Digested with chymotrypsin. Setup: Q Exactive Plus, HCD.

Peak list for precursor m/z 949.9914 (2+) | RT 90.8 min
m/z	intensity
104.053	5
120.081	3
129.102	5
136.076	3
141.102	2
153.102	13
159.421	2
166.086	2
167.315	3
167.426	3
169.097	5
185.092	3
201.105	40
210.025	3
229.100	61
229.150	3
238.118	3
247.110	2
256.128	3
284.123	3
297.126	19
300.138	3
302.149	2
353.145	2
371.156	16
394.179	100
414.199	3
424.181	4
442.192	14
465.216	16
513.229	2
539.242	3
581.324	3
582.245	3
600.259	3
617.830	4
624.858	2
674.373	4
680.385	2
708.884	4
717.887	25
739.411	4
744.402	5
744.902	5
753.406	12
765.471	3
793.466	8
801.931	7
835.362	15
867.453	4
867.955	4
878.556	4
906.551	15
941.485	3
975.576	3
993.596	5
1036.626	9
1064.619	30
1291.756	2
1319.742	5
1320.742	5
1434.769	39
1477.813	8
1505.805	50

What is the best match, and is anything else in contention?
(pyro)-QGGAKRVIISAPSADAPMF
Reliability: 0.99

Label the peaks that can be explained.
166.086	y1
297.126	y2
394.179	y3
465.216	y4
835.362	y8
680.385	b7
793.466	b8
906.551	b9
1064.619	b11
624.858	b13^2
1319.742	b14
1434.769	b15
717.887	b15^2
1505.805	b16
753.406	b16^2
801.931	b17^2
867.453	b18^2
975.576	b10-H2O
708.884	b15-H2O^2
744.402	b16-H2O^2
765.471	a8
878.556	a9
1036.626	a11
1477.813	a16
941.485	p-NH3^2
141.102	internal AP-CO
169.097	internal AP
185.092	internal PS
201.105	internal PM-CO
229.100	internal PM
238.118	internal SAP-H2O
256.128	internal SAP
284.123	internal DAP
300.138	internal APM
371.156	internal PSAD
442.192	internal PSADA
539.242	internal PSADAP
104.053	imm. M
120.081	imm. F
744.902	b16-H2O^2 iso1
867.955	b18^2 iso1
1320.742	b14 iso1